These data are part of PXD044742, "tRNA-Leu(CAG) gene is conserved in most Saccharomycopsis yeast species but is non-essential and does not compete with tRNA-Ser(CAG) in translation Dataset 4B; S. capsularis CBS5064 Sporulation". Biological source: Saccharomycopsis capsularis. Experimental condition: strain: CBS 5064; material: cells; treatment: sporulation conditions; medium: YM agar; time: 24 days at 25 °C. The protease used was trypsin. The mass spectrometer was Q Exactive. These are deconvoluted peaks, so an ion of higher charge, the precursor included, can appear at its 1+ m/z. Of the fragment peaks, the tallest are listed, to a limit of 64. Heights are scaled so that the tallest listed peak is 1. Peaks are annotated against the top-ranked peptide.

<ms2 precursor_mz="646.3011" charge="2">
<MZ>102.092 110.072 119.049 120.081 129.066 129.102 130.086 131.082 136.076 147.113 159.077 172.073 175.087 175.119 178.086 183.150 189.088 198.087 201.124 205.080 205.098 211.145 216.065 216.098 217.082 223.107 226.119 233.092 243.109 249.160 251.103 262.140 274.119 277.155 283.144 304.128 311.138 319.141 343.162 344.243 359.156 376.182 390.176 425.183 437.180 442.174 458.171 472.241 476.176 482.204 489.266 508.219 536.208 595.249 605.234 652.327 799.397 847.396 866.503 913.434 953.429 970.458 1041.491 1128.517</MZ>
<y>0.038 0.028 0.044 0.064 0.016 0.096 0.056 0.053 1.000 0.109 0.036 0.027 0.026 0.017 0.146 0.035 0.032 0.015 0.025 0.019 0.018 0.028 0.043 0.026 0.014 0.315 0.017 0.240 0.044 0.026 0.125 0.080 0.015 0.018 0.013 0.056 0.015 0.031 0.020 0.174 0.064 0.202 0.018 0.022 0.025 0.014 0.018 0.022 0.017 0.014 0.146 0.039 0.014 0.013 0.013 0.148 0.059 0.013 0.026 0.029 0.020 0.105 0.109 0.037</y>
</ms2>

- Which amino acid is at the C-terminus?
  Lysine, i.e. K.

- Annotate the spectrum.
  120.081 (immonium F) | 129.066 (int(AG)) | 129.102 (y1-H2O) | 130.086 (y1-NH3) | 131.082 (int(SA-CO)) | 136.076 (immonium Y) | 147.113 (y1) | 159.077 (int(SA)) | 172.073 (int(GN)) | 198.087 (int(SAG-H2O)) | 216.098 (int(SAG)) | 223.107 (a2) | 233.092 (b2-H2O) | 243.109 (int(AGN)) | 249.160 (int(YI-CO)) | 251.103 (b2) | 262.140 (y2) | 277.155 (int(YI)) | 283.144 (int(FY-CO)) | 304.128 (b3-H2O) | 311.138 (int(FY)) | 319.141 (int(GNF)) | 343.162 (int(IND)) | 359.156 (y3-NH3) | 376.182 (y3) | 390.176 (int(AGNF)) | 425.183 (int(NFY)) | 472.241 (y4-NH3) | 476.176 (b5-NH3) | 482.204 (int(GNFY)) | 489.266 (y4) | 652.327 (y5) | 799.397 (y6) | 913.434 (y7) | 953.429 (y8-NH3) | 970.458 (y8) | 1041.491 (y9) | 1128.517 (y10)

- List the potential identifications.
  1) YSAGNFYINDK (very strong, 99%)

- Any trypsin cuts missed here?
  Count: 0.